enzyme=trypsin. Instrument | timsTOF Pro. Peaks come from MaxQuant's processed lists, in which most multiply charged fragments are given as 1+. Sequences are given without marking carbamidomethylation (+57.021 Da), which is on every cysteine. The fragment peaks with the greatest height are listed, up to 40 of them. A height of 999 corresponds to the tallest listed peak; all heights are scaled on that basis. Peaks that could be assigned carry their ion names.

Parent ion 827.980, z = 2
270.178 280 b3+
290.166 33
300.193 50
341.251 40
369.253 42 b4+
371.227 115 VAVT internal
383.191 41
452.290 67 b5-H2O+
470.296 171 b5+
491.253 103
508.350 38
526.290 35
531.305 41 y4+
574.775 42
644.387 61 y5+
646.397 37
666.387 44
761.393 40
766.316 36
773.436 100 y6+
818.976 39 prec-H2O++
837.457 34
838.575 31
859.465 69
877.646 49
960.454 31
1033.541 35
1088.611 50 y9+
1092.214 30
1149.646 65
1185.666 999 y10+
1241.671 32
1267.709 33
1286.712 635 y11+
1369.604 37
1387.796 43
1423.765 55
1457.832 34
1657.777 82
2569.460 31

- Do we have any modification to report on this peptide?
  Nope.

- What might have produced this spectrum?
  VVAVTPTTLELGWLR
Reliability: confident, 99%

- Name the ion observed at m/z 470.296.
  The ion observed at m/z 470.296 is b5+. It represents the first 5 residues (VVAVT), charge 1+.

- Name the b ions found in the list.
  b3, b4 and b5.

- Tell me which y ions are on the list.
  y4, y5, y6, y9, y10 and y11.